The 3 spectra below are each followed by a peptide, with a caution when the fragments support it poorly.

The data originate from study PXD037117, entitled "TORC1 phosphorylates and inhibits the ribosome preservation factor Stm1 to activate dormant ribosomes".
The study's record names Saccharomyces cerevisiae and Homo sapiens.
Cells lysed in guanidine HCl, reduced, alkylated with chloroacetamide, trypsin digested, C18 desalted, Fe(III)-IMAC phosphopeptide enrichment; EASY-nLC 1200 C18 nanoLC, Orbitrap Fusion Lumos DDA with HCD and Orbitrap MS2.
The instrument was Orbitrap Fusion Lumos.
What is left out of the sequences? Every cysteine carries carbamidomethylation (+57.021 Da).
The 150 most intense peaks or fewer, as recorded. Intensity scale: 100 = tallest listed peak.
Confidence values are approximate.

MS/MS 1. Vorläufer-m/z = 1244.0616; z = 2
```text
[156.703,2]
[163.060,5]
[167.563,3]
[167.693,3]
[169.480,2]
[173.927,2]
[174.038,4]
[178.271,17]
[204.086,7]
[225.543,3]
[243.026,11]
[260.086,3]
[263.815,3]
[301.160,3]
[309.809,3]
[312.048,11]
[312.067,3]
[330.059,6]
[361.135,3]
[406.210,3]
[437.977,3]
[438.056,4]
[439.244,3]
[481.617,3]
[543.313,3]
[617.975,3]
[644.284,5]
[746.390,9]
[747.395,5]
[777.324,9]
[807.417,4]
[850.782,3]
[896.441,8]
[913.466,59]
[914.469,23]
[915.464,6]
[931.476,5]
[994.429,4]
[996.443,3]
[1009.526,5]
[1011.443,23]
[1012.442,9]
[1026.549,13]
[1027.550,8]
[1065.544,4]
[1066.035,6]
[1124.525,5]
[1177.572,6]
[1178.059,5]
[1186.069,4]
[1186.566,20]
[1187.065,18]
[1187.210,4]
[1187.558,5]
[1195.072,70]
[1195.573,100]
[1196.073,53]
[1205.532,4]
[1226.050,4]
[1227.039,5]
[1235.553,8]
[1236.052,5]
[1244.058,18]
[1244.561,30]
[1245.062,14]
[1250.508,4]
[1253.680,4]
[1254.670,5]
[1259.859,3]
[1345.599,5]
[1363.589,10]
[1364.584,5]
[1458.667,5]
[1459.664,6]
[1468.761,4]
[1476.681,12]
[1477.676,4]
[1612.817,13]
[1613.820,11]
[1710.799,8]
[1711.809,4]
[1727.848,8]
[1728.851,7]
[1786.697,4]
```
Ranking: no peptide assigned

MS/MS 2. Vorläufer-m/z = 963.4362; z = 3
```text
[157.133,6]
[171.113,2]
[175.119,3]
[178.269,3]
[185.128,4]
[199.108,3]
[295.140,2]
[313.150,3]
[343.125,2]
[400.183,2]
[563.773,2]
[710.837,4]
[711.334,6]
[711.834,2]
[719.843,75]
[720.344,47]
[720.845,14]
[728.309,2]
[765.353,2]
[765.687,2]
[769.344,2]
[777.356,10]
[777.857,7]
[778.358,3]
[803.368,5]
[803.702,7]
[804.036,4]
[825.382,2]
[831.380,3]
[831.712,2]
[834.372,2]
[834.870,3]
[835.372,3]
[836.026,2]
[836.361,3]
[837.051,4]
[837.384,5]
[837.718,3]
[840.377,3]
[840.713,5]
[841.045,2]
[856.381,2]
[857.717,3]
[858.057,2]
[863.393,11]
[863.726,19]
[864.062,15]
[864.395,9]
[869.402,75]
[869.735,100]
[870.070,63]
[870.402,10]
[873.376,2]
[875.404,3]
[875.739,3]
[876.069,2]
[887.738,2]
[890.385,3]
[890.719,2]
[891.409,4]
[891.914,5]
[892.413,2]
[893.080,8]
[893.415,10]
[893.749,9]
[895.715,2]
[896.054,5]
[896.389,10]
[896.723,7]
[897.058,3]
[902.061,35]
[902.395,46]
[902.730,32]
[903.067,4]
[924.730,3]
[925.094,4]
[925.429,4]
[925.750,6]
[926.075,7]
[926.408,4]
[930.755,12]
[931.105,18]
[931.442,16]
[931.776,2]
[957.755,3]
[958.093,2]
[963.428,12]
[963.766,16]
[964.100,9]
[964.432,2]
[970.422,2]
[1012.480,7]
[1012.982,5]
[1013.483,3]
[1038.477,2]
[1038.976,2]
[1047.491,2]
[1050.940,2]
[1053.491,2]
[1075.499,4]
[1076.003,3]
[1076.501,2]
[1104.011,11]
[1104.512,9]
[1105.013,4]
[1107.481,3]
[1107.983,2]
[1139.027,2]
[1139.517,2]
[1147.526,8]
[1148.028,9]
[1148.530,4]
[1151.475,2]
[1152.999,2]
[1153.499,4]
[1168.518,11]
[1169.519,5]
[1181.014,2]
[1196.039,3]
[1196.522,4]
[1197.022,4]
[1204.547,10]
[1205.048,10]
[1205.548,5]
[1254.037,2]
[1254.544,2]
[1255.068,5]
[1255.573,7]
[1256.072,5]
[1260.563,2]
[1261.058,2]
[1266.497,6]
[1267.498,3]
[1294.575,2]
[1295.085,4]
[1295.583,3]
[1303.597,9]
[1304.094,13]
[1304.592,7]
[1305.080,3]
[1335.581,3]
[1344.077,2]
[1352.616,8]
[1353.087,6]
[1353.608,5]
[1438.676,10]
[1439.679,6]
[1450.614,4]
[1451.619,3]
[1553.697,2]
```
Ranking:
#1 LAPTNSGGS(ph)GGKLDDPSGASSYYASHRR, probability 99%
Intensity explained: 49%
Marked peaks:
y1 175.119
y9^2+ 563.773
y13 1438.676
y13^2+ 719.843
y14 1553.697
y14^2+ 777.356
y15^2+ 834.870
y16^2+ 891.409
y19^2+ 1012.480
y22^2+ 1152.999
y23^2+ 1196.522
y26^3+ 902.061
y27^3+ 925.750
b2 185.128
b12 1107.481
b14 1335.581
b15 1450.614
y13-18^2+ 710.837
y13-17^2+ 711.334
y21-98^2+ 1075.499
y22-98^2+ 1104.011
y23-98^2+ 1147.526
y24-98^2+ 1204.547
y25-98^2+ 1255.068
y26-98^2+ 1303.597
y26-17^2+ 1344.077
b19-17^2+ 873.376
a2 157.133
p-17^3+ 957.755
p^3+ 963.428
internal-PT-28 171.113
internal-PT 199.108
internal-PTN-18 295.140
internal-PTN 313.150
internal-PTNS 400.183
y13-17^2+ isotope 711.834
y13^2+ isotope 720.344
y13^2+ 2nd isotope 720.845
y14^2+ isotope 777.857
y14^2+ 2nd isotope 778.358
y15^2+ isotope 835.372
y16^2+ isotope 891.914
y16^2+ 2nd isotope 892.413
y26^3+ isotope 902.395
y26^3+ 2nd isotope 902.730
y26^3+ 3rd isotope 903.067
y27^3+ isotope 926.075
y27^3+ 2nd isotope 926.408
p-17^3+ isotope 958.093
p^3+ isotope 963.766
p^3+ 2nd isotope 964.100
p^3+ 3rd isotope 964.432
y19^2+ isotope 1012.982
y19^2+ 2nd isotope 1013.483
y21-98^2+ isotope 1076.003
y21-98^2+ 2nd isotope 1076.501
y22-98^2+ isotope 1104.512
y22-98^2+ 2nd isotope 1105.013
y23-98^2+ isotope 1148.028
y23-98^2+ 2nd isotope 1148.530
y22^2+ isotope 1153.499
y23^2+ isotope 1197.022
y24-98^2+ isotope 1205.048
y24-98^2+ 2nd isotope 1205.548
y25-98^2+ isotope 1255.573
y25-98^2+ 2nd isotope 1256.072
y26-98^2+ isotope 1304.094
y26-98^2+ 2nd isotope 1304.592
y26-98^2+ 3rd isotope 1305.080
y13 isotope 1439.679
b15 isotope 1451.619

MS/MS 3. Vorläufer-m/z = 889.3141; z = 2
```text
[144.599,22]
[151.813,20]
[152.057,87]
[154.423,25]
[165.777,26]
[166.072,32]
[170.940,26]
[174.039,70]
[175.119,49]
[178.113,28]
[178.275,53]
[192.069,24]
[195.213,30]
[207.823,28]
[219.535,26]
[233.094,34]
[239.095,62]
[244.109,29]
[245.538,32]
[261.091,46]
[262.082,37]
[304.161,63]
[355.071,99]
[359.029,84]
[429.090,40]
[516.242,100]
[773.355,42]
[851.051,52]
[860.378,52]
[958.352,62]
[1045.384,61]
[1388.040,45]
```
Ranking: unassigned